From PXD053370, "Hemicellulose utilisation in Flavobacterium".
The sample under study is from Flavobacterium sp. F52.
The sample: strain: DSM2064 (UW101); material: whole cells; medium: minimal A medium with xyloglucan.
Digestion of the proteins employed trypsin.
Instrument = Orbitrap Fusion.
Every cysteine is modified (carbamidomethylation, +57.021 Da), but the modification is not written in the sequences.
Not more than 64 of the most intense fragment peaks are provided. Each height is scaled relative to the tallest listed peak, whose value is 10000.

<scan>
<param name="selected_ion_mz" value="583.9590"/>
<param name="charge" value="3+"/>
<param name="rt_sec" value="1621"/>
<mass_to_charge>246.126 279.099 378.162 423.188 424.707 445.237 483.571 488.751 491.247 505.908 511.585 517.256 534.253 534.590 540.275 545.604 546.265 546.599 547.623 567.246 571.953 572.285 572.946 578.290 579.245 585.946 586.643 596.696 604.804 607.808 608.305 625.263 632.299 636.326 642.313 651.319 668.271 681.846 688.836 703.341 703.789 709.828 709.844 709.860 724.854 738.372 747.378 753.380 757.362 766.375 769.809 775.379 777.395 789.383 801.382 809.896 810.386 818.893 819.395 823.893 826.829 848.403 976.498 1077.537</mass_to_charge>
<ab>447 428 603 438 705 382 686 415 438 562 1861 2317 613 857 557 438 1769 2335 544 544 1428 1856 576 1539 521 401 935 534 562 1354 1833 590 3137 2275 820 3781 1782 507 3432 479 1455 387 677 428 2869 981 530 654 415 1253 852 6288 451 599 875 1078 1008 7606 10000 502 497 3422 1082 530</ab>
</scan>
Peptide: LSTFSHTKPDQWFR
Probability: 99%
Modified residues: none
Calculated mass: 1748.8635 Da
Precursor mass error: -4.7 ppm
Matched intensity: 63%
Bond coverage: 9 of 13
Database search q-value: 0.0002
Measured neutral mass: 1748.855 Da
Peaks accounted for:
ion	m/z
y4+	636.326
y6+	848.403
y6++	424.707
y7+	976.498
y7++	488.751
y8+	1077.537
y9++	607.808
y10++	651.319
y11++	724.854
y11+++	483.571
y12++	775.379
y12+++	517.256
y13++	818.893
y13+++	546.265
y3-NH3+	491.247
y3-NH3++	246.126
y10-H2O++	642.313
y12-H2O++	766.375
y13-H2O++	809.896
y13-NH3++	810.386
prec-NH3+++	578.290
int. STFS	423.188
y13+++ M+1	546.599
y9++ M+1	608.305
y13++ M+1	819.395